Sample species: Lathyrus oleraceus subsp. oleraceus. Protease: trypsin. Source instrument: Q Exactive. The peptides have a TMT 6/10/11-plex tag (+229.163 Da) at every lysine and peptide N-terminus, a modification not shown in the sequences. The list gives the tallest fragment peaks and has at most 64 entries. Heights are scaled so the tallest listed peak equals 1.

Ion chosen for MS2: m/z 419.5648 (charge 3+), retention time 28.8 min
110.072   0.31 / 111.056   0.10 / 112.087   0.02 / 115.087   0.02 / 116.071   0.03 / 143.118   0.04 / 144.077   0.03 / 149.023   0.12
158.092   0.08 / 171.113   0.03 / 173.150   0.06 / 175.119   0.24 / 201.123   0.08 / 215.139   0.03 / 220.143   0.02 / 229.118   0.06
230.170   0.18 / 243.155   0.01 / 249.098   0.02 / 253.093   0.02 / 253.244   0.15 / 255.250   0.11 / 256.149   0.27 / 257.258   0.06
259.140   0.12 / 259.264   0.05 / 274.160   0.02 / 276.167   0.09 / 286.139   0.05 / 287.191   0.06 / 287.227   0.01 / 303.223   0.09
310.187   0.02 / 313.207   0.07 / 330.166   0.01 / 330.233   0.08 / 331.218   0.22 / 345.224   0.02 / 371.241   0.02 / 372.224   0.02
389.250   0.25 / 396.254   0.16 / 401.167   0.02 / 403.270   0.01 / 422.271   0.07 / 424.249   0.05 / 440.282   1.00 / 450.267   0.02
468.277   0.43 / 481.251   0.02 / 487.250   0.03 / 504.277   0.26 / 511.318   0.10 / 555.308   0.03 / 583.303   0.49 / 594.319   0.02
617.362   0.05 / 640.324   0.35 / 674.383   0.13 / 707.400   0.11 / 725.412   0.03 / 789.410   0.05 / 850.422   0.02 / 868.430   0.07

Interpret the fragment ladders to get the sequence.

The precursor at m/z 419.5648 with charge 3+ has a neutral mass of 1255.673 Da.

The y ions, taken from the C-terminus, build up from water plus a proton (19.018):
y1 175.119: +156.101 = R
y2 276.167: +101.048 = T
y3 389.250: +113.083 = L/I
y4 504.277: +115.027 = D
y5 617.362: +113.085 = L/I
y6 674.383: +57.021 = G
y7 789.410: +115.027 = D
Mass difference, last y ion to MH+: 467.27 = possibly H + T, after taking off the terminal +229.16 (order not shown)

b ladder (N-terminus first), start = proton (1.007):
b1 331.218: +330.211 = T with the terminal +229.16
b2 468.277: +137.059 = H
b3 583.303: +115.026 = D
b4 640.324: +57.021 = G
b6 868.430: +228.106 = possibly D + L/I, or E + V, or M + P (order not shown)
The whole peptide (MH+ - H2O) lies 370.24 above the last b ion, matching an unread stretch

THDGLDLTR, calculated mass 1255.672 Da, is the peptide that was matched. Telling L from I takes more than these masses.

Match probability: 0.99
Annotation: a2 = 440.282, b3 = 583.303, b2 = 468.277, b4 = 640.324, imm. H = 110.072, y4 = 504.277, y3 = 389.250, y1 = 175.119, b1 = 331.218, cleaved tag = 230.170, y6 = 674.383, y2-NH3 = 259.140, a1 = 303.223, y2 = 276.167, internal LD-CO = 201.123, y1-NH3 = 158.092, b6 = 868.430, internal LD = 229.118, internal DGL = 286.139, y7 = 789.410, y5 = 617.362, internal GL-CO = 143.118, internal GL = 171.113, y4-NH3 = 487.250, internal LT = 215.139, a3 = 555.308, imm. R-NH3 = 112.087, y3-NH3 = 372.224, internal DGLD = 401.167, y3-H2O = 371.241, b6-H2O = 850.422, internal HD = 253.093, b2-H2O = 450.267, internal DLT = 330.166